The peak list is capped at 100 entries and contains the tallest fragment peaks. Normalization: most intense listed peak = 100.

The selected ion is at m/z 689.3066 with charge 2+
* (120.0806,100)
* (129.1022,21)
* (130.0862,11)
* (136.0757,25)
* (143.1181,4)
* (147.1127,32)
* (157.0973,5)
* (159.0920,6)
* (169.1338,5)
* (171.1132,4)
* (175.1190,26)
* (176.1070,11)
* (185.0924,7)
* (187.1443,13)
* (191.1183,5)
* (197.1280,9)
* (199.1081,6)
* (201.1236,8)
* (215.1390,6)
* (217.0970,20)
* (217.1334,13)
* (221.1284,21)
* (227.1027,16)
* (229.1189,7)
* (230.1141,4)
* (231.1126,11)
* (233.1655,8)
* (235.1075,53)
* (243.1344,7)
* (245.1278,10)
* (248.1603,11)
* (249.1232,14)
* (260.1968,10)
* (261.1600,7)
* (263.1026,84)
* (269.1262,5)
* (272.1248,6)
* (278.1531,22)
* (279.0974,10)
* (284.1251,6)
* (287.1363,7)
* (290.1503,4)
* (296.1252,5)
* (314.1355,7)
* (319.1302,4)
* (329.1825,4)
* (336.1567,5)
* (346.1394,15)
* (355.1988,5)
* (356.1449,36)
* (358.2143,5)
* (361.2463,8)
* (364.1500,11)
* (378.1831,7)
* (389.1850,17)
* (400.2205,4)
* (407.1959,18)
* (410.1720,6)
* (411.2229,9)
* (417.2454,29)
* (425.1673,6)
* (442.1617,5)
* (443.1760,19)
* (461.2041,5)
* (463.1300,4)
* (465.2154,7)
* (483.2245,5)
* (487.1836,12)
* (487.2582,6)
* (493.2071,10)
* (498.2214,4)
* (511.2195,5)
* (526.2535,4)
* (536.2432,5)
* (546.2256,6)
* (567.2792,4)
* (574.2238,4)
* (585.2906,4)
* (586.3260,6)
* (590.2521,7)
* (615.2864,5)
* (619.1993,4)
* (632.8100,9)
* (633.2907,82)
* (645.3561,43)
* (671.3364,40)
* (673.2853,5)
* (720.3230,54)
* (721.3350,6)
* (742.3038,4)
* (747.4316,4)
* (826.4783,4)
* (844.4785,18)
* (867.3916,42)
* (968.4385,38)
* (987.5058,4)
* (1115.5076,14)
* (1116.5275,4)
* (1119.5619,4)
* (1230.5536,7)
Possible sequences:
1. FDFTFSPEEMK (firm)
PTMs: none | Chemical formula: C64H88N12O20S | Theoretical neutral mass: 1376.5959 Da | Share of listed intensity explained: 60% | Backbone bonds with an ion: 9 of 10 | Protein's organism: Homo sapiens | Precursor neutral mass: 1376.599 Da | Order not shown by the fragments: F1-D2
Peak identities: {"y1": 147.1127, "y2": 278.1531, "y3": 407.1959, "y4": 536.2432, "y5": 633.2907, "y6": 720.3230, "y7": 867.3916, "y8": 968.4385, "y9": 1115.5076, "b2": 263.1026, "b3": 410.1720, "b4": 511.2195, "y1-H2O": 129.1022, "y1-NH3": 130.0862, "y3-H2O": 389.1850, "y5-H2O": 615.2864, "b4-H2O": 493.2071, "a2": 235.1075, "a4": 483.2245, "int(SP-CO)": 157.0973, "int(SP)": 185.0924, "int(PE-CO)": 199.1081, "int(FT-CO)": 221.1284, "int(PE)": 227.1027, "int(FT-H2O)": 231.1126, "int(FT)": 249.1232, "int(SPE-H2O)": 296.1252, "int(SPE)": 314.1355, "int(TFS)": 336.1567, "int(DFT-H2O)": 346.1394, "int(PEE)": 356.1449, "int(DFT)": 364.1500, "int(SPEE)": 443.1760, "int(FSPE)": 461.2041, "int(PEEM)": 487.1836, "immonium F": 120.0806}

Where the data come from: The specimen is from Homo sapiens. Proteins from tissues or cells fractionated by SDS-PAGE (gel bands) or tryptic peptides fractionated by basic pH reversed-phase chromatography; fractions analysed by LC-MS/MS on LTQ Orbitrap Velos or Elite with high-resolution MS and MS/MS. Experimental condition: clinical group: histologically normal; time: adult; material: monocytes; extract: basic reversed-phase peptide fractionation; method: basic reversed-phase fractionation, LTQ Orbitrap Elite; fraction: 14. For these spectra the fragmentation method was HCD.